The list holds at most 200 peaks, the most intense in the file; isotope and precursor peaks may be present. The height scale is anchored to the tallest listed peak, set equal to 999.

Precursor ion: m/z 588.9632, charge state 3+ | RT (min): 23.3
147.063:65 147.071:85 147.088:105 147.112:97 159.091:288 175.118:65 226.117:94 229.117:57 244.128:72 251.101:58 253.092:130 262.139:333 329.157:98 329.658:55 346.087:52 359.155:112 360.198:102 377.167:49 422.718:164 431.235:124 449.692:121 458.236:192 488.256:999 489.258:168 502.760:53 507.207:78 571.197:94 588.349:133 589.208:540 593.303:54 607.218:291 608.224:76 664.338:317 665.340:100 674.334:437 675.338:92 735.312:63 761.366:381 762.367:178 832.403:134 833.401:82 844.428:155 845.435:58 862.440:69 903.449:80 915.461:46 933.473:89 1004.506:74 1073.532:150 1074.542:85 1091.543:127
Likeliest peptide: LVHGGEAPTAASWGAANR
Posterior probability: 99%
Chemical formula: C76H117N25O24; Monoisotopic mass: 1763.8703 Da; Precursor mass error: -1.4 ppm; Taxon: Mycolicibacterium smegmatis; Measured neutral mass: 1763.868 Da
Fragment annotation: 488.256 y5; 674.334 y6; 761.366 y7; 664.338 b7; 159.091 imm. W; 458.236 b10-H2O^2; 762.367 y7+i; 489.258 y5+i; 422.718 b9-H2O^2; 844.428 b9-H2O; 1073.532 b12-H2O; 832.403 y8; 1091.543 b12; 431.235 y4; 360.198 y3; 665.340 b7+i; 329.157 y6-NH3^2; 226.117 int TAA-H2O; 675.338 y6+i; 933.473 b10; 1074.542 b12-H2O+i; 833.401 y8+i; 1004.506 b11; 244.128 int TAA; 862.440 b9; 175.118 y1; 845.435 b9-H2O+i; 329.658 y6-NH3^2+i; 593.303 b6; 502.760 b11^2; 915.461 b10-H2O

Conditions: Organism of origin: Mycolicibacterium smegmatis. The proteins had been digested by trypsin. Fragmentation: HCD; instrument: Orbitrap Fusion Lumos.